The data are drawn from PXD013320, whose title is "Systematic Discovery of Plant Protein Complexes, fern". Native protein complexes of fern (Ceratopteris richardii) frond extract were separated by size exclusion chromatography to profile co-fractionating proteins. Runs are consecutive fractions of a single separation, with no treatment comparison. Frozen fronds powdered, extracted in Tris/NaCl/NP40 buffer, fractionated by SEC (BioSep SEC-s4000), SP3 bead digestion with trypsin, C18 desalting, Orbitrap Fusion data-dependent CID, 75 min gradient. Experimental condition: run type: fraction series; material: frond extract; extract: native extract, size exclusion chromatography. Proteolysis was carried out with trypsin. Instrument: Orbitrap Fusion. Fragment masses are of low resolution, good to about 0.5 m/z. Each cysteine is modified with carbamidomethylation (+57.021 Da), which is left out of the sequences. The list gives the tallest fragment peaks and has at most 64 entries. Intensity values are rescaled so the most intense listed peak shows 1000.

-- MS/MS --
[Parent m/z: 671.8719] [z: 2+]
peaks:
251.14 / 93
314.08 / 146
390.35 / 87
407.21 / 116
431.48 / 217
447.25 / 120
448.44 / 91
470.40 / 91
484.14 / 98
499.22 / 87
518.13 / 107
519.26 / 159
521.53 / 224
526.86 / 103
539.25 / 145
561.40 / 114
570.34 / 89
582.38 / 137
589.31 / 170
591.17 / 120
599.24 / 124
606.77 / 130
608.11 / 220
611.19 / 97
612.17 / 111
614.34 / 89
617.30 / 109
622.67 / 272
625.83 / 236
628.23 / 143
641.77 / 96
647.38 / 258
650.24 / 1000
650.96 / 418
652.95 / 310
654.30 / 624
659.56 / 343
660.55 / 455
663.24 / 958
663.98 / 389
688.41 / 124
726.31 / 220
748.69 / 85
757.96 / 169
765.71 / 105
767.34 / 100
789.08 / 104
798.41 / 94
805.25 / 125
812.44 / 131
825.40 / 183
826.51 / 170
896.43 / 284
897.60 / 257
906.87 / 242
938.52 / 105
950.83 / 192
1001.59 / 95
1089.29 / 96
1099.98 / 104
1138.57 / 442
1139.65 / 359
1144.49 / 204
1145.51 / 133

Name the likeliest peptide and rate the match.
VVDLADIVANKW [0.98]

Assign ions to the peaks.
y3+ at 447.25, y4+ at 518.13, y5+ at 617.30, y10+ at 1144.49, b3+ at 314.08, b7+ at 726.31, b8+ at 825.40, b9+ at 896.43, b11+ at 1138.57, y5-H2O+ at 599.24, b11+ isotope at 1139.65, y10+ isotope at 1145.51

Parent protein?
Glyceraldehyde-3-phosphate dehydrogenase (KP509_21G047500, A0A8T2SCQ6), residues 400 to 411; number of other genes with the same peptide: 1.

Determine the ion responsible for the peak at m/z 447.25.
For m/z 447.25, the assignment is y3+: the last 3 residues (NKW), charge 1+.

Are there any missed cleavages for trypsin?
Cleavage did not occur after K11; the total is 1.

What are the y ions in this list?
y3, y4, y5 and y10.